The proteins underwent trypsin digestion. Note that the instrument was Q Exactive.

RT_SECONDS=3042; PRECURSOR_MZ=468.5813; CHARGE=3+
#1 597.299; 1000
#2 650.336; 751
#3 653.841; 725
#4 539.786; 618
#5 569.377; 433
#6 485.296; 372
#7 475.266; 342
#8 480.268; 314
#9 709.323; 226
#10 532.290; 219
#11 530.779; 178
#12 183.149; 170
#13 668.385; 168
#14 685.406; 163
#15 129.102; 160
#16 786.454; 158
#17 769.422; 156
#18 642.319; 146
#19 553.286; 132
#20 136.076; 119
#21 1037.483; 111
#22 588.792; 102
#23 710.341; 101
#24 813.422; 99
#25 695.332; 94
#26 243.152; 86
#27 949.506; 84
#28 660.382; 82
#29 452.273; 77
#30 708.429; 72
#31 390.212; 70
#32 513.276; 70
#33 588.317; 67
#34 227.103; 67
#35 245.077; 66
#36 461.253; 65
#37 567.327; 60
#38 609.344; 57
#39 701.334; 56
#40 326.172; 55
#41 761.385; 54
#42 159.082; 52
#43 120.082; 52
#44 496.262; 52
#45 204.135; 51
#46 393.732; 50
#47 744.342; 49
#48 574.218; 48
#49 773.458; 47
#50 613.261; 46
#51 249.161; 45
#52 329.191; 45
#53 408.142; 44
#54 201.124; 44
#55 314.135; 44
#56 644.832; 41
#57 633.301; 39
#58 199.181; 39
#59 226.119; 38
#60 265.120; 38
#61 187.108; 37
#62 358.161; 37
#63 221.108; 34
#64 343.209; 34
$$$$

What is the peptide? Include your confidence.
PIDEYTTVPGRR
How sure: 99%

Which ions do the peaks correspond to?
597.299 [y10^2] | 653.841 [y11^2] | 539.786 [y9^2] | 485.296 [y4] | 475.266 [y8^2] | 530.779 [y9-H2O^2] | 183.149 [a2] | 668.385 [y6-NH3] | 685.406 [y6] | 786.454 [y7] | 769.422 [y7-NH3] | 136.076 [imm(Y)] | 588.792 [y10-NH3^2] | 243.152 [y4^2] | 949.506 [y8] | 245.077 [internal DE] | 567.327 [y5-NH3] | 326.172 [b3] | 393.732 [y7^2] | 408.142 [internal DEY] | 201.124 [internal TV] | 644.832 [y11-H2O^2] | 265.120 [internal YT] | 358.161 [internal IDE] | 343.209 [y6^2]